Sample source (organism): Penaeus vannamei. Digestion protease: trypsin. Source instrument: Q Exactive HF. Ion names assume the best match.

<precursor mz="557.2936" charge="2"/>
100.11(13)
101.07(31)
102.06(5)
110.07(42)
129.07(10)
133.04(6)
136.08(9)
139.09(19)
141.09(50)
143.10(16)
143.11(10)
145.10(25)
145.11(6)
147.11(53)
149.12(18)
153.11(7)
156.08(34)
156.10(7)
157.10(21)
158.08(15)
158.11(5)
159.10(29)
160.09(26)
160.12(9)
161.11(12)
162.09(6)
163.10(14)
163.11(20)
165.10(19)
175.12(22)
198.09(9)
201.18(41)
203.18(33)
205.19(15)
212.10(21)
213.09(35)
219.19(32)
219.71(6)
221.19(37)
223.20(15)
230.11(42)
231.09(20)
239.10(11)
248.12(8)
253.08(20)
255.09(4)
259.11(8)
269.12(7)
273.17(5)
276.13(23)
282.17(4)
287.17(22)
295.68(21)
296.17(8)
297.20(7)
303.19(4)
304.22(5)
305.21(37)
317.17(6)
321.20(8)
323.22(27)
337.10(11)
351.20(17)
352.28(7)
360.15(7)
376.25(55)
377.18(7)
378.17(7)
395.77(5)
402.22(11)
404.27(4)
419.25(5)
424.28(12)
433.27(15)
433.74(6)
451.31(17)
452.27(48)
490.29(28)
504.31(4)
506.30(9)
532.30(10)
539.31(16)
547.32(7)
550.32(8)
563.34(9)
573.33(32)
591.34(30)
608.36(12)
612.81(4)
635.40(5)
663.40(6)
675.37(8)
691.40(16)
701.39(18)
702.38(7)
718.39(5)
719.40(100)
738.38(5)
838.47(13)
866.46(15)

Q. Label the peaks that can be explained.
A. 248.12 is y2+ +QT | 376.25 is b1+ +[iTRAQ8plex]-A | 433.27 is b2+ +G | 490.29 is b3+ +G | 591.34 is b4+ +T | 719.40 is b5+ +Q | 866.46 is b6+ +F | 102.06 is y1-H2O+ | 230.11 is y2-H2O+ | 231.09 is y2-NH3+ | 377.18 is y3-H2O+ | 378.17 is y3-NH3+ | 573.33 is b4-H2O+ | 701.39 is b5-H2O+ | 563.34 is a4+ | 691.40 is a5+ | 838.47 is a6+ | 101.07 is imm(Q)

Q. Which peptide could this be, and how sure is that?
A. [iTRAQ8plex]-AGGTQFQT
Estimated confidence: 0.99
Not ruled out: n/a

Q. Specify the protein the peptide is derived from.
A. SID-1-like protein (E0A230), residues 280 to 287 (not unique: other genes encoding it, 1).

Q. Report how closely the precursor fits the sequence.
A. With a calculated m/z of 557.2957, the error comes to -3.8 ppm.